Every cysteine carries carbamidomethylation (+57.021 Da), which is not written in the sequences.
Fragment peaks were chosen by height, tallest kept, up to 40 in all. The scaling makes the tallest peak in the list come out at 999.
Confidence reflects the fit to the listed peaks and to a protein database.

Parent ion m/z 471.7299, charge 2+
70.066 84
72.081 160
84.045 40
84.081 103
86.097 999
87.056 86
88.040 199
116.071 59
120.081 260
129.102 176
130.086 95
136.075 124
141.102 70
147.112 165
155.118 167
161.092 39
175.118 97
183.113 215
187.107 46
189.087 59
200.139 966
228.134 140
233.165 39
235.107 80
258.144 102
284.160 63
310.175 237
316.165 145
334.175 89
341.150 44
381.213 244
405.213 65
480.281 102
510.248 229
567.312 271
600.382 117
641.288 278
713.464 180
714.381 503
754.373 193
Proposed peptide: STLMFGMR
Reliability: 99%
Close rivals: none close
PTMs: none; Molecular formula: C40H67N11O11S2; Monoisotopic mass: 941.4463 Da; Mass error: -1.1 ppm; Explained intensity: 30%; Bonds covered: 4 of 7; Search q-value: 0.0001; Protein match: Kinesin heavy chain (A0A3Q0KBF8); Residues: 312-319; Species: Schistosoma mansoni; Neutral mass: 941.445 Da; Order not fixed by the main ion series: S1-T2, F5-M7
Peak identities:
70.066 84 unknown
72.081 160 unknown
84.045 40 unknown
84.081 103 unknown
86.097 999 immonium L/I
87.056 86 unknown
88.040 199 unknown
116.071 59 unknown
120.081 260 immonium F
129.102 176 unknown
130.086 95 unknown
136.075 124 unknown
141.102 70 unknown
147.112 165 unknown
155.118 167 unknown
161.092 39 a(2)
175.118 97 y(1)
183.113 215 unknown
187.107 46 unknown
189.087 59 b(2)
200.139 966 unknown
228.134 140 unknown
233.165 39 unknown
235.107 80 unknown
258.144 102 unknown
284.160 63 b(3)-H2O
310.175 237 unknown
316.165 145 unknown
334.175 89 unknown
341.150 44 unknown
381.213 244 unknown
405.213 65 unknown
480.281 102 unknown
510.248 229 y(4)
567.312 271 unknown
600.382 117 unknown
641.288 278 y(5)
713.464 180 unknown
714.381 503 unknown
754.373 193 y(6)
Probable second peptide in the scan: NLFSVAYK/2 at m/z 471.26, with 147.112 = y(1), 228.134 = b(2), 310.175 = y(2), 381.213 = y(3), 480.281 = y(4), 567.312 = y(5), 714.381 = y(6)

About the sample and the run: organism=Schistosoma mansoni. Dissected worm fragments were sonicated, denatured with RapiGest, reduced, alkylated and trypsin-digested; 700 ng of peptides per run were separated over a 90 min gradient on a Q Exactive HF in positive mode with Top16 DDA. Sample details: material: esophageal fragment of adult worm; time: adult, 45 days after mouse infection. Protease used: trypsin. Analysis was carried out on Q Exactive HF.